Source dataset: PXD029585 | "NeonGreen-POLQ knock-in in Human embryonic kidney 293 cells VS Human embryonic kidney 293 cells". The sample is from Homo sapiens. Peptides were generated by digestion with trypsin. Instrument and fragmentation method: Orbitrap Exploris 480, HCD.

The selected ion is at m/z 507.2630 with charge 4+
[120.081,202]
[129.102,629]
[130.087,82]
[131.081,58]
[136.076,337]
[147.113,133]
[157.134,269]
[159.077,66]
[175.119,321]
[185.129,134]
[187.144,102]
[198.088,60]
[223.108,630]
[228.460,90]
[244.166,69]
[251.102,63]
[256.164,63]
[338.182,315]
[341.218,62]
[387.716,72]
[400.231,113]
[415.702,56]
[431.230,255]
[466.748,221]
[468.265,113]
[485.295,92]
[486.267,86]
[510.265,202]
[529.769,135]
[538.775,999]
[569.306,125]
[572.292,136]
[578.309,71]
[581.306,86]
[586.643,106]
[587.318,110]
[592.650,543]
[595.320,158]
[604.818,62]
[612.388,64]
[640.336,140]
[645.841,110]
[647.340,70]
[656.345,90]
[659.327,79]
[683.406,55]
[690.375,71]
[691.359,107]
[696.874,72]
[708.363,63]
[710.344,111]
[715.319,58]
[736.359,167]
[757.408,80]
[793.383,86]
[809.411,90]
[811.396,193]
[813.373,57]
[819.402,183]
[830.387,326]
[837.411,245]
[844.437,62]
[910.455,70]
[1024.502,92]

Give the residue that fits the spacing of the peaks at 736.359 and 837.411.
With a residue mass of 101.048, threonine (T) matches the gap of 101.052.

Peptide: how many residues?
19 residues long.

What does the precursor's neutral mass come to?
M = (m/z − 1.00728) × 4 = 2025.023 Da.

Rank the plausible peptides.
SYSRLETLGSASTSTPGRR (99%)

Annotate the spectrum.
130.087	y3^3+
131.081	internal-SA-28
136.076	imm Y
159.077	internal-SA
175.119	y1
223.108	a2
251.102	b2
387.716	y7^2+
431.230	y8^2+
466.748	y9^2+
468.265	y4-17
485.295	y4
486.267	internal-SRLE
510.265	y10^2+
529.769	y11-18^2+
538.775	y11^2+
592.650	y17^3+
595.320	y12^2+
645.841	y13^2+
656.345	y6-17
708.363	a6
736.359	b6
809.411	a7
811.396	b16-17^2+
819.402	b7-18
837.411	b7